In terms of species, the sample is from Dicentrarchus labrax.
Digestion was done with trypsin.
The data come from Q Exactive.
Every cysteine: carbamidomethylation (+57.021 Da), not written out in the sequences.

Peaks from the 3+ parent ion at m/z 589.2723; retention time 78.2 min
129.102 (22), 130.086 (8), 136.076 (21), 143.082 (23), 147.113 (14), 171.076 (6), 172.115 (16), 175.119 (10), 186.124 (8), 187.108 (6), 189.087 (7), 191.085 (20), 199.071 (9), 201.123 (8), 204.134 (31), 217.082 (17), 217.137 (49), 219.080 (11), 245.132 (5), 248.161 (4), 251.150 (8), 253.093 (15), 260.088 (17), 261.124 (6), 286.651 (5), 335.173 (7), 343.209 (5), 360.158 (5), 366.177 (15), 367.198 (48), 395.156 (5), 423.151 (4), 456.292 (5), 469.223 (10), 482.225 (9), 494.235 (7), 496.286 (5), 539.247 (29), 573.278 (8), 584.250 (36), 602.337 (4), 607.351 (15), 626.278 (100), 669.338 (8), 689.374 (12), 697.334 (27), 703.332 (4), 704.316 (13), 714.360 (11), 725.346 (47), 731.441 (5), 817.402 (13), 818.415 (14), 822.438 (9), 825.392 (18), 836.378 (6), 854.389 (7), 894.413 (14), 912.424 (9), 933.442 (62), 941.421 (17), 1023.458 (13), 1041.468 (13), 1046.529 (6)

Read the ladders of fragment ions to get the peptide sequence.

For precursor m/z 589.2723 and charge 3+: neutral mass 1764.795 Da.

Reading from the C-terminal end, the y series starts at water plus a proton (19.018):
y1 147.113: +128.095 = K
y2 204.134: +57.021 = G
y3 367.198: +163.064 = Y
y4 482.225: +115.027 = D
y5 539.247: +57.022 = G
y6 626.278: +87.031 = S
y7 725.346: +99.068 = V
y8 854.389: +129.043 = E
y9 941.421: +87.032 = S
Final y -> MH+: 824.38 = unidentified residues

b series | from N-terminus | start H+ (1.007):
b2 219.080: +218.073 = a mass that would fit A + M(+15.99), or M + S
b4 469.223: +250.143 = a mass that would fit H + L/I
b5 584.250: +115.027 = D
b6 697.334: +113.084 = L/I
b7 825.392: +128.058 = Q
b8 912.424: +87.032 = S
b9 1041.468: +129.044 = E

Reading, N- to C-terminus: <218.073><250.143>DLQSEVSGDYGK (unresolved stretches are given as masses). Leu and Ile weigh the same, so both are written L.

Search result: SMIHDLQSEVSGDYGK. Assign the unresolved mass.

218.073: SM, 218.073 by calculation
250.143: IH, 250.143 by calculation
Its calculated mass is 1764.799 Da, and the precursor gives 1764.795.

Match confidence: very high, 99%
Marked peaks: y6 626.278, internal MI-28 217.137, y3 367.198, y7 725.346, b5 584.250, y2 204.134, y5 539.247, b6 697.334, y1-18 129.102, Imm-Y 136.076, a2 191.085, b7 825.392, internal SGD 260.088, y9 941.421, internal SE 217.082, internal IHD 366.177, internal HD 253.093, b8-18 894.413, y1 147.113, b9-18 1023.458, b9 1041.468, b2 219.080, b4 469.223, b8 912.424, internal SE-18 199.071, y4 482.225, internal IH 251.150, y1-17 130.086, a6 669.338, y2-18 186.124, y8 854.389, internal HDLQ 494.235, internal SE-28 189.087, y2-17 187.108, y5-18(2+) 261.124, y8-18 836.378, internal MI 245.132, internal SGDY 423.151